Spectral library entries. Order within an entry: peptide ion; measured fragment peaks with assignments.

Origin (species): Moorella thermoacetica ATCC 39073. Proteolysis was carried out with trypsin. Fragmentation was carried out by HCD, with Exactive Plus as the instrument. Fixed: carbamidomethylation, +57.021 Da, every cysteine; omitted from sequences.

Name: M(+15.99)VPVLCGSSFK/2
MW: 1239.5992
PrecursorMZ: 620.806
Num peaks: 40
86.097 19 imm L/I
101.071 3
102.055 2
110.071 6
110.097 4
120.081 7 imm F
127.087 5
129.102 19 y1-H2O
130.032 4
130.086 3 y1-NH3
136.075 14
143.118 5
147.112 6 y1
148.042 3
155.082 2
155.118 26
157.133 2
169.133 18 internal VP-CO
171.113 3
173.128 3
175.119 8
185.164 3
197.128 12 internal VP
201.123 2
219.116 100 a2
244.165 6
247.110 14 b2
310.212 3 internal PVL
497.754 13 y9 2+
525.265 6 y5
531.304 3
579.328 3
685.295 11 y6
717.384 3
798.379 22 y7
846.486 2
897.448 6 y8
976.489 2 y9-H2O
994.500 48 y9
1103.555 2
Probability correct: 99%

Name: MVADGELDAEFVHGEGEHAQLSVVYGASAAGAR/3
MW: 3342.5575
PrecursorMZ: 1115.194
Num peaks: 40
231.116 65 b2
302.152 17 b3
373.135 13 internal ADGE
532.282 17 y6
601.245 15
603.239 11 b6
660.341 63 y8
779.407 11 y16 2+
823.404 100 y9
922.472 92 y10
965.471 36 y20 2+
976.467 13
1003.447 12
1021.540 39 y11
1034.003 64 y21 2+
1038.486 25 y31 3+
1047.456 11
1061.960 18 b20 2+
1083.537 24 y22 2+
1108.572 100 y12
1118.498 11 b21 2+
1157.072 30 y23 2+
1184.521 12
1202.547 11 b23-H2O 2+
1221.649 61 y13
1222.083 24
1257.119 44 y25 2+
1314.630 45 y26 2+
1349.714 42 y14
1371.168 32 y27 2+
1414.630 11 b13
1420.751 35 y15
1435.681 11 y28 2+
1464.188 25 y29 2+
1521.697 31 y30 2+
1548.708 14 y31-NH3 2+
1557.218 40 y31 2+
1743.879 13 y18
1929.941 22 y20
2067.000 12 y21
Probability correct: 99%